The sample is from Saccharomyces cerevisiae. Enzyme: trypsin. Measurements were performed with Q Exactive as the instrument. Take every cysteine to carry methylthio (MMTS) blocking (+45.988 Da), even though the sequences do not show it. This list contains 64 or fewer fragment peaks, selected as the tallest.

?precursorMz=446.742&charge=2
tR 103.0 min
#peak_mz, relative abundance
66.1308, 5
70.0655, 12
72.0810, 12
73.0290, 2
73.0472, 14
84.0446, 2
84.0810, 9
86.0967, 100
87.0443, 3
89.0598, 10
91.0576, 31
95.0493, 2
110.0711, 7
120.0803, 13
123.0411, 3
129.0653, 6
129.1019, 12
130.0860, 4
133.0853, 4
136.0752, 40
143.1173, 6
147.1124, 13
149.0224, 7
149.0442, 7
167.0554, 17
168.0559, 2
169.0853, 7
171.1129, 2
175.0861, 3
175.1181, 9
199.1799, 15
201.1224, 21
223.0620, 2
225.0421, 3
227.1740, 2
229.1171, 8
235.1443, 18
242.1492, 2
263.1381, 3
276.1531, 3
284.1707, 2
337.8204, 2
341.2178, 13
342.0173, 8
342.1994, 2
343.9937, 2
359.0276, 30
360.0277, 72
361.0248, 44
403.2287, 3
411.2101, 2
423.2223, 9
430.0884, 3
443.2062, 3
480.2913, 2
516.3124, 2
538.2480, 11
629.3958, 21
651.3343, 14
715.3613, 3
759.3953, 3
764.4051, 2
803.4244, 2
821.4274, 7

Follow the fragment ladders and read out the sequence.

The uncharged mass of the precursor at m/z 446.742 (2+) is 891.469 Da.

With water plus a proton (19.018) as the starting point, the y ladder from the C-terminus reads:
y1 147.1124: +128.0946 = K
y2 276.1531: +129.0407 = E
y3 423.2223: +147.0692 = F
y4 538.2480: +115.0257 = D
y5 651.3343: +113.0863 = L/I
What is left from the last y ion to MH+: 241.14 = tentatively L/I + Q, order unknown

Here is the b series, read from the N-terminus and starting from a proton (1.007):
b? 129.0653: +128.0580 = tentatively Q, or A + G, order unknown
b? 242.1492: +113.0839 = L/I

That gives {128.0580}LLDFEK; these steps do not settle the rest. I and L are not distinguished.

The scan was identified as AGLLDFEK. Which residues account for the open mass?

128.0580 = AG (calculated 128.059)
Whole peptide: calculated 891.470 Da, measured 891.469.

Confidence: firm
Fragment ions: 86.0967 immonium L/I | 651.3343 y5 | 120.0803 immonium F | 147.1124 y1 | 129.1019 y1-H2O | 538.2480 y4 | 84.0810 immonium K-NH3 | 423.2223 y3 | 129.0653 b2 | 130.0860 y1-NH3 | 276.1531 y2 | 242.1492 b3 | 84.0446 immonium E-H2O | 803.4244 y7-H2O | 342.1994 int. LLD